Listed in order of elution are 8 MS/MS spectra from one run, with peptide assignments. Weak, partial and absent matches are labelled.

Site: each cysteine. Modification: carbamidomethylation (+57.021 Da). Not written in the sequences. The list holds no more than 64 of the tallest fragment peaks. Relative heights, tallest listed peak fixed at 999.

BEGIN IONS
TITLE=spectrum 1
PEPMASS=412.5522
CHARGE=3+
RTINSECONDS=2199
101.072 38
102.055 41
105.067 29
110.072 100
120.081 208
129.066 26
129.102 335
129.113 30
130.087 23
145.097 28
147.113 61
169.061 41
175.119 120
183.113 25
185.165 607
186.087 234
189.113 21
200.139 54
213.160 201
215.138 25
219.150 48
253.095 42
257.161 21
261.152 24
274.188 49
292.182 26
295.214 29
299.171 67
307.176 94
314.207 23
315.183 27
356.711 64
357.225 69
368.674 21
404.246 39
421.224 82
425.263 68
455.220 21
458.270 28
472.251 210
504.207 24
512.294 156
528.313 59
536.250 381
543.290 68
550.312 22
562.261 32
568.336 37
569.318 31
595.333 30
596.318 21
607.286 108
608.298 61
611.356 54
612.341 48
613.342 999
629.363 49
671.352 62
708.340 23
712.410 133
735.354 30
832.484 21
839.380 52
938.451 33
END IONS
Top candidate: AKLTNTADM[Oxidation]VR
Estimated confidence: 99%
Fragment assignments: R immonium 129.113, y1 175.119, b2-NH3 183.113, b2 200.139, y2-NH3 257.161, y2 274.188, b3-H2O 295.214, b6^2 315.183, y3-CH4SO 357.225, y3 421.224, y4-CH4SO 472.251, b5 528.313, y4 536.250, y5-CH4SO 543.290, y5 607.286, b6-H2O 611.356, b6-NH3 612.341, b6 629.363, y6 708.340
Apparently also in the isolation window: LVTSHLR (2+), giving b2 213.160, b3 314.207, y3 425.263, y4 512.294, y5 613.342, y6 712.410

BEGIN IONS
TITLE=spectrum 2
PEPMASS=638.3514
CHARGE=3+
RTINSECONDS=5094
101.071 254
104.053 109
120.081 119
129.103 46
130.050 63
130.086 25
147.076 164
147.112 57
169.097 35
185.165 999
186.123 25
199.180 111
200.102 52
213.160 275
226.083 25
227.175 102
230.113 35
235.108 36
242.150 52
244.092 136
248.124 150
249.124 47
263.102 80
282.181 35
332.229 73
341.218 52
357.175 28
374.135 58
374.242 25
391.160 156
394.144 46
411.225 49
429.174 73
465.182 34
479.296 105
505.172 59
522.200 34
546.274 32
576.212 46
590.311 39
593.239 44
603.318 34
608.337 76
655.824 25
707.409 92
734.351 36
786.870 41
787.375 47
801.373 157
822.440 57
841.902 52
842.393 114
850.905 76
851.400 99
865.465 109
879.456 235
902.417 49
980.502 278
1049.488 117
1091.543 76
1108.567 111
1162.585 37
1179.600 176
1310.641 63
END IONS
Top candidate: KRLDADLAQITQAQITQ
Estimated confidence: 60%
Not ruled out: other [40%]
Fragment assignments: Q immonium 101.071, y1-NH3 130.050, y1 147.076, y2-H2O 230.113, y2 248.124
Apparently also in the isolation window: VIQDFMAQTGDVEFGKK (3+), giving y1 147.112, b2 213.160, y3 332.229, b3 341.218, y4 479.296, b5 603.318, y5 608.337, y6 707.409, b6 734.351, y7 822.440, y8 879.456, y9 980.502, y10 1108.567, y11 1179.600, y12 1310.641

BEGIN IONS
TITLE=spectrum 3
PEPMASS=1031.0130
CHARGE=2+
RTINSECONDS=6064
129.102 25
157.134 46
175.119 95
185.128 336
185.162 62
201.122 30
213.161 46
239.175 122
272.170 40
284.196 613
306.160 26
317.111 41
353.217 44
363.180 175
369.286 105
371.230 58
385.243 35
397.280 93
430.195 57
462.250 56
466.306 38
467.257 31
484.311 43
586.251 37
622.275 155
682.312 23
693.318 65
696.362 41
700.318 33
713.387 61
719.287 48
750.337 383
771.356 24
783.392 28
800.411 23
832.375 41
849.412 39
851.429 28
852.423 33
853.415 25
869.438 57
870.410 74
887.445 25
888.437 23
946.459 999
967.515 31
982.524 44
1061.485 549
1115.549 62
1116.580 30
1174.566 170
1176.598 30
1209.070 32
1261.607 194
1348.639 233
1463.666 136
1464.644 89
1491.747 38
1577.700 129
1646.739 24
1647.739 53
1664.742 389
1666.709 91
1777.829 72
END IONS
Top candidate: IAVISNDSSIDPVGACVGMR
Estimated confidence: 99%
Fragment assignments: a2 157.134, y1 175.119, b2 185.128, internal IS 201.122, internal VI 213.161, b3 284.196, y2 306.160, internal SND 317.111, y3 363.180, a4 369.286, internal AVIS 371.230, b4 397.280, internal ISND 430.195, y4 462.250, b5-H2O 466.306, b5 484.311, y5 622.275, y6 693.318, b7-NH3 696.362, b7 713.387, y7 750.337, b8-NH3 783.392, b8 800.411, y8-NH3 832.375, y8 849.412, b9-H2O 869.438, b9-NH3 870.410, b9 887.445, y9 946.459, b10-H2O 982.524, y10 1061.485, b11 1115.549, y11 1174.566, y12 1261.607, y13 1348.639, y14 1463.666, y15 1577.700, y16-H2O 1646.739, y16 1664.742, y17 1777.829

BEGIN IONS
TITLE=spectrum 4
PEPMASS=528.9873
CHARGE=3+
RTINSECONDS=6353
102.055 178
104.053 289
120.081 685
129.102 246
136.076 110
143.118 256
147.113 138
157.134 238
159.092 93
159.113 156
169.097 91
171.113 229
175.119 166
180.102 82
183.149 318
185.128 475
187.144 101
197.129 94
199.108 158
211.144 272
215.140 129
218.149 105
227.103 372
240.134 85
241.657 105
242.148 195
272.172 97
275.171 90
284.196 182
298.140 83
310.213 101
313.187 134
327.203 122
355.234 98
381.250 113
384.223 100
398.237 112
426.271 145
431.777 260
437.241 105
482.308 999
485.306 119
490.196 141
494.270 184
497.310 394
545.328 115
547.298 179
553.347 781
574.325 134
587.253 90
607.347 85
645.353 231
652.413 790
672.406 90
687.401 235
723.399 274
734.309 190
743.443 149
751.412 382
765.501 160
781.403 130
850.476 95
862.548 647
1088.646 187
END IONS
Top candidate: LAVAAAPEPLVAPLPR
Estimated confidence: 99%
Fragment assignments: E immonium 102.055, internal AV-CO 143.118, a2 157.134, internal AP 169.097, internal AV 171.113, y1 175.119, internal PL-CO 183.149, b2 185.128, internal PE-CO 199.108, internal PL 211.144, internal PE 227.103, internal AAP 240.134, y4^2 241.657, internal AVA 242.148, y2 272.172, b3 284.196, internal APE 298.140, internal PLV 310.213, internal AVAA 313.187, b4 355.234, internal PLVA 381.250, b5 426.271, y8^2 431.777, internal PEPL 437.241, y4 482.308, b6 497.310, y5 553.347, y12-NH3^2 607.347, y6 652.413, b8 723.399, y7 765.501, y8 862.548, y10 1088.646
Apparently also in the isolation window: IM[Oxidation]NDPFVGSLTFAR (3+), giving b4 490.196, y4 494.270, b5 587.253, y7 751.412, y8 850.476

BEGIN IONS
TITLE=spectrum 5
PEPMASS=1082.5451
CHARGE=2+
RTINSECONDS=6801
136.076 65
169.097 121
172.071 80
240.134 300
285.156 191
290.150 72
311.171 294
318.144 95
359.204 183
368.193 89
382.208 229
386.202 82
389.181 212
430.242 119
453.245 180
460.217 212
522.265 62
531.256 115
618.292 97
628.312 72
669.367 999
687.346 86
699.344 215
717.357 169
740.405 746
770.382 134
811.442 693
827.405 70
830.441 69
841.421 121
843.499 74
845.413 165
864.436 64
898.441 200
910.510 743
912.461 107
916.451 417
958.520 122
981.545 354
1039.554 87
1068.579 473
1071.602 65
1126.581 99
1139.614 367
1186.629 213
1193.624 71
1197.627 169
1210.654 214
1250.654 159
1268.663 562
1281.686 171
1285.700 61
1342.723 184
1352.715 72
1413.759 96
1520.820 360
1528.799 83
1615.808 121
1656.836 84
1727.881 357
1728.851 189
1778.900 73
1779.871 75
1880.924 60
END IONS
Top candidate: NGLTYSDAGVDIDAGNLLVEK
Estimated confidence: 99%
Fragment assignments: Y immonium 136.076, b2 172.071, b3 285.156, b4-H2O 368.193, b4 386.202, b5-H2O 531.256, b6-H2O 618.292, y8 843.499, y9 958.520, y10 1071.602, y11 1186.629, y12-NH3 1268.663, y12 1285.700, y13 1342.723, y14 1413.759, y15 1528.799, y16 1615.808, y17 1778.900
Apparently also in the isolation window: AGTPQYVQAPIAAPGYAAPAAAAASAVAAPAAAPSR (3+), giving y3 359.204, y4 430.242, y7 669.367, b7 717.357, y8 740.405, y9 811.442, b8 845.413, y10 910.510, b9 916.451, y11 981.545, y12 1068.579, y13 1139.614, b12 1197.627, y14 1210.654, y15 1281.686, y18 1520.820, b17 1656.836, b18 1727.881

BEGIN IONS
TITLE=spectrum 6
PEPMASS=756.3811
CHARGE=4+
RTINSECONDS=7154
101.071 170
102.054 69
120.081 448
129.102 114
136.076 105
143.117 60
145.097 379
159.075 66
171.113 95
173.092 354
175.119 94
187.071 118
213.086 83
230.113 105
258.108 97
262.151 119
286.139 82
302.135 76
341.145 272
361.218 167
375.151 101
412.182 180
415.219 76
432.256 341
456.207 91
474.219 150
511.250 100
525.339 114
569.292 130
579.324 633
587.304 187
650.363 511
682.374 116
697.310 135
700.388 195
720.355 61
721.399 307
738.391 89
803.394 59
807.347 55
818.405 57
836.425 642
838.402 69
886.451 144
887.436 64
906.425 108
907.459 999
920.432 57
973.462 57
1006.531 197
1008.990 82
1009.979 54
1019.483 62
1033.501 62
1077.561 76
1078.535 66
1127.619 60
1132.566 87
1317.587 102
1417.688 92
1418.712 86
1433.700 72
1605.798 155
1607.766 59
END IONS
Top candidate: TASDVLLGEFTEDKVPDQAVADAAFAVSR
Estimated confidence: 99%
Fragment assignments: Q immonium 101.071, E immonium 102.054, F immonium 120.081, internal LG-CO 143.117, a2 145.097, internal AS 159.075, internal LG 171.113, b2 173.092, y1 175.119, internal GE 187.071, internal PD 213.086, internal ADA 258.108, y2 262.151, internal VAD 286.139, internal SDV 302.135, internal PDQ 341.145, y3 361.218, b4 375.151, internal PDQA 412.182, internal SDVL 415.219, y4 432.256, b5-H2O 456.207, b5 474.219, internal PDQAV 511.250, b6-H2O 569.292, y5 579.324, b6 587.304, y6 650.363, b7-H2O 682.374, b7 700.388, y7 721.399, y8 836.425, b9 886.451, y9 907.459, y10 1006.531, b19^2 1008.990, y11 1077.561, b15 1605.798

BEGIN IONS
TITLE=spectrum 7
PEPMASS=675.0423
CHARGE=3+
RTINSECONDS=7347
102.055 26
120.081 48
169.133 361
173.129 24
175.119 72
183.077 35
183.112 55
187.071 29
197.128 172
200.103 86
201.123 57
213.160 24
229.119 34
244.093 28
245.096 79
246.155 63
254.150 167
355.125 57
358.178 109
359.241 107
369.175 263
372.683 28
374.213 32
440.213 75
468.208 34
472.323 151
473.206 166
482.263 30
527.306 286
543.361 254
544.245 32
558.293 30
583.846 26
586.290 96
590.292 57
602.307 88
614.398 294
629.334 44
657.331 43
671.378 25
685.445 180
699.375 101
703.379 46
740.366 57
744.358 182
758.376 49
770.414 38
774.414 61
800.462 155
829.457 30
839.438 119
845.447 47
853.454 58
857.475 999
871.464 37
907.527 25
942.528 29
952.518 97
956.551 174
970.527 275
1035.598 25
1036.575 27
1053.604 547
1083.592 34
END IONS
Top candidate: VTAPM[Oxidation]IDILPVGDAAAIIAR
Estimated confidence: 90%
Fragment assignments: internal PV-CO 169.133, a2 173.129, y1 175.119, b2-H2O 183.112, internal DA 187.071, internal PV 197.128, b2 201.123, internal ID 229.119, internal GDA 244.093, internal PM[Oxidation] 245.096, y2 246.155, b3-H2O 254.150, internal PM[Oxidation]I 358.178, y3 359.241, internal PVGD 369.175, internal PVGDA 440.213, y4 472.323, internal PM[Oxidation]ID 473.206, y11^2 527.306, y5 543.361, y12^2 583.846, internal PM[Oxidation]IDI 586.290, y6 614.398, b6 629.334, internal PM[Oxidation]IDIL 699.375, b7 744.358, y8 800.462, b8-H2O 839.438, y9 857.475, a9 942.528, b9-H2O 952.518, y10 956.551, b9 970.527, y11-H2O 1035.598, y11-NH3 1036.575, y11 1053.604

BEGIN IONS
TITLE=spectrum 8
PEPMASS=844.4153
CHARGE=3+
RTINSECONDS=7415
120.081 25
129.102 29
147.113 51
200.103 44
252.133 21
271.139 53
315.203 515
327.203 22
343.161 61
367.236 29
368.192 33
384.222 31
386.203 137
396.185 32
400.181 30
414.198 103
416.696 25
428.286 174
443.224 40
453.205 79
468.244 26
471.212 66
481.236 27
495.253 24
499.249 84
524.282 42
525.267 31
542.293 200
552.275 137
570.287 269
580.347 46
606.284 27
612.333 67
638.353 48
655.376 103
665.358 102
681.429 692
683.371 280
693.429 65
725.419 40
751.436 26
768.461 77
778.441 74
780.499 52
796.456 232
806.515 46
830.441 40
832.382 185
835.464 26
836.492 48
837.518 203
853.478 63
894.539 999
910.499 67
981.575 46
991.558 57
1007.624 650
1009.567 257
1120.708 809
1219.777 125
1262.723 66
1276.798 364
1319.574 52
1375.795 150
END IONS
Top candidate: AQALADLFPATLGDDSLPEGWESK
Estimated confidence: 85%
Not ruled out: other [15%]
Fragment assignments: F immonium 120.081, y1-H2O 129.102, y1 147.113, b2 200.103, b3 271.139, b4 384.222, y7^2 416.696, a6 542.293, b6-H2O 552.275, b6 570.287, y5 606.284, a7 655.376, b7-H2O 665.358, b7 683.371, b8 830.441, y7 832.382, y12 1319.574

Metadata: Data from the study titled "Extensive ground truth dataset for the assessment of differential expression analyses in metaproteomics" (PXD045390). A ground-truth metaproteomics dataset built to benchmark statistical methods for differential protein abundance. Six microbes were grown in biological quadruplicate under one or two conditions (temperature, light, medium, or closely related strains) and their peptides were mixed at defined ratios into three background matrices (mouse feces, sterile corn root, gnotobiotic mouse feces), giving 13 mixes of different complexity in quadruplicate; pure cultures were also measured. The proteins had been digested by trypsin. Fragmentation was carried out by HCD, with Orbitrap Exploris 480 as the instrument.